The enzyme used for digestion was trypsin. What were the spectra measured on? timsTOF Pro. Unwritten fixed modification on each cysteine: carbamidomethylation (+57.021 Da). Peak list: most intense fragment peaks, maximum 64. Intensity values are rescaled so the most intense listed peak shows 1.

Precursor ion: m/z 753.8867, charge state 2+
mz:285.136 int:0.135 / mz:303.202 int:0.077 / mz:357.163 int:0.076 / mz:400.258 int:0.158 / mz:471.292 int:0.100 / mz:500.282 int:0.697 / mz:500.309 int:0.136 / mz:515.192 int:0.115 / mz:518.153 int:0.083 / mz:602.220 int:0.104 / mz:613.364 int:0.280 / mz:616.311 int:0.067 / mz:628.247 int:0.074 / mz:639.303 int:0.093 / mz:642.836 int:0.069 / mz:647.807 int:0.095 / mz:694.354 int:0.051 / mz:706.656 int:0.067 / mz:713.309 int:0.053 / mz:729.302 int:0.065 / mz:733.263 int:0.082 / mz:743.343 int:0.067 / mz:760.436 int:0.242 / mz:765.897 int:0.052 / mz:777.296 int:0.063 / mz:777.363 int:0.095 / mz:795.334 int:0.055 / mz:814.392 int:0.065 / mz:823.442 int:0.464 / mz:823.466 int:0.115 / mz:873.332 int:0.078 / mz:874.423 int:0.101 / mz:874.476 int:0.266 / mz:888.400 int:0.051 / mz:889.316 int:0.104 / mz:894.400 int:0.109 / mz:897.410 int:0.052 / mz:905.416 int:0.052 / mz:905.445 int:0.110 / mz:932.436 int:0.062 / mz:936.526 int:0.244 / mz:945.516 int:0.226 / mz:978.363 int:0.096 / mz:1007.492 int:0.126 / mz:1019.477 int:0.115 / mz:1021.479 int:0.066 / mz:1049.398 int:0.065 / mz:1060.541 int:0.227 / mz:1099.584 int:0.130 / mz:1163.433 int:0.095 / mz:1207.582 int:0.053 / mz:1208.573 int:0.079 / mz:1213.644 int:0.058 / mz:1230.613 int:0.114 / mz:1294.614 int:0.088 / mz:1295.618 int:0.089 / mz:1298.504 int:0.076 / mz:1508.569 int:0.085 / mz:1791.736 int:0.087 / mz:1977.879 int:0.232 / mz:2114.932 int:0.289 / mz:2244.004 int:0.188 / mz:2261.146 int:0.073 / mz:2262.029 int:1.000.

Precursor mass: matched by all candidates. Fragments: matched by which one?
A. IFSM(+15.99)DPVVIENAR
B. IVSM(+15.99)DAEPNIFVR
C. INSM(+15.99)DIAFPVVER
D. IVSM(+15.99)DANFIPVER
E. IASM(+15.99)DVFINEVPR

It is D, IVSM(+15.99)DANFIPVER. Compare the matched b and y ions: 1 for A, 6 for B, 0 for C, 11 for D and 3 for E.

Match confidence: 0.99
Matched peaks: y4 at 500.282, y5 at 613.364, y7 at 874.476, y6 at 760.436, y9 at 1060.541, y8 at 945.516, b9 at 1007.492, y11-CH4SO at 1230.613, b8 at 894.400, y11^2 at 647.807, y11-NH3^2 at 639.303, y11 iso1 at 1295.618, y11 at 1294.614, y10 at 1207.582
Probably co-isolated: FHDDSMSSAANYISQHAPGVK, 3+, precursor 754.68. Ions: b2 at 285.136, y3 at 303.202, y4 at 400.258, y5 at 471.292, b4 at 515.192, b5 at 602.220, b6 at 733.263, y8 at 823.442, y9 at 936.526, b9 at 978.363, b10 at 1049.398, y10 at 1099.584, b16 at 1791.736